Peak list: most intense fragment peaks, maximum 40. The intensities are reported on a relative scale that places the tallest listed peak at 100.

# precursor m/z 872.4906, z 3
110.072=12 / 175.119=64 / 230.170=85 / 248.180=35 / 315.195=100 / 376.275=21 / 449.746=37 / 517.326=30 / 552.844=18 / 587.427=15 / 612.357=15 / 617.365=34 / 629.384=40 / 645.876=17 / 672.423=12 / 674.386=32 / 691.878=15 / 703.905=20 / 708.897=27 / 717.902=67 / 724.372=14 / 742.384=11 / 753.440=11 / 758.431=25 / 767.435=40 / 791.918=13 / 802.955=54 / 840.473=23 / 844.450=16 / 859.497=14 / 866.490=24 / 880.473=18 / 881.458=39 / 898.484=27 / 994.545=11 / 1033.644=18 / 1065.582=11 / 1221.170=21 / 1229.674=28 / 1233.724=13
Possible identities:
- [TMT6plex]-K[TMT6plex]GFLEAEGGSVALPGDGQLRR (firm, 99%)
Molecular formula: C109[13C]8H193N31[15N]2O34 | Calculated monoisotopic mass: 2614.4597 Da | Precursor mass error: -3.7 ppm | Bonds covered: 12 of 20 | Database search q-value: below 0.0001 | Precursor neutral mass: 2614.450 Da
Peak identities: 175.12 is y1, 230.17 is tag ion, 315.20 is y5++, 449.75 is y8++, 517.33 is b5++, 552.84 is b6++, 587.43 is b1, 612.36 is y5-NH3, 617.37 is b7++, 629.38 is y5, 645.88 is b8++, 674.39 is b9++, 691.88 is y14++, 708.90 is b10-H2O++, 717.90 is b10++, 758.43 is b11-H2O++, 767.44 is b11++, 791.92 is y16++, 802.96 is b12++, 859.50 is b13++, 866.49 is parent-H2O+++, 880.47 is y8-H2O, 881.46 is y8-NH3, 898.48 is y8, 994.55 is y9-NH3, 1033.64 is b5, 1065.58 is y10-NH3, 1221.17 is b20++, 1233.72 is b7

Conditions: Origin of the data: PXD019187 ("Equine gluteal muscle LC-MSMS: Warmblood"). The sample material stems from Equus caballus. Recorded for this sample: strain: Warmblood; material: gluteus medius muscle; mixed groups: myofibrillar myopathy and control horses in one TMT10 set; extract: RIPA buffer protein extract, tryptic peptides. The digestion used trypsin. Spectrometer: Q Exactive HF.